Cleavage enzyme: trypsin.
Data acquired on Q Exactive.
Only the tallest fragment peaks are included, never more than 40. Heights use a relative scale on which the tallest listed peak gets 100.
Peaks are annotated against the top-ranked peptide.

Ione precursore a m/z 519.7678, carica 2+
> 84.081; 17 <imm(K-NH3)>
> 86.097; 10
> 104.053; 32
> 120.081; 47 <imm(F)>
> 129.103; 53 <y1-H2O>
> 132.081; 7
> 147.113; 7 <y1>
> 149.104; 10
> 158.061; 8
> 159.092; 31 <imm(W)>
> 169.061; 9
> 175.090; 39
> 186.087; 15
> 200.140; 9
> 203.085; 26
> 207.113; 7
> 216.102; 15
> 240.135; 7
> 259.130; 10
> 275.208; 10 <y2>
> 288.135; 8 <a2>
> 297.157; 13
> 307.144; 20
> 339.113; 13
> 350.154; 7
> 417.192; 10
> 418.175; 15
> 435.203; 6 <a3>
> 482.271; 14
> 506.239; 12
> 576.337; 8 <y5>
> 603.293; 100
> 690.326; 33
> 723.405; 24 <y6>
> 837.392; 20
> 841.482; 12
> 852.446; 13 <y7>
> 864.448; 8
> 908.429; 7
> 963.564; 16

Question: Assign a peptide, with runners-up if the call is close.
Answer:
1. WEFTAEKK - secure, 99%
Likely also present: MAFSPAQC(+57.02)K, charge 2, m/z 520.24; its peaks: b2 203.085, y2 307.144, b3 350.154, y4 506.239, y5 603.293, y6 690.326, y7 837.392, y8 908.429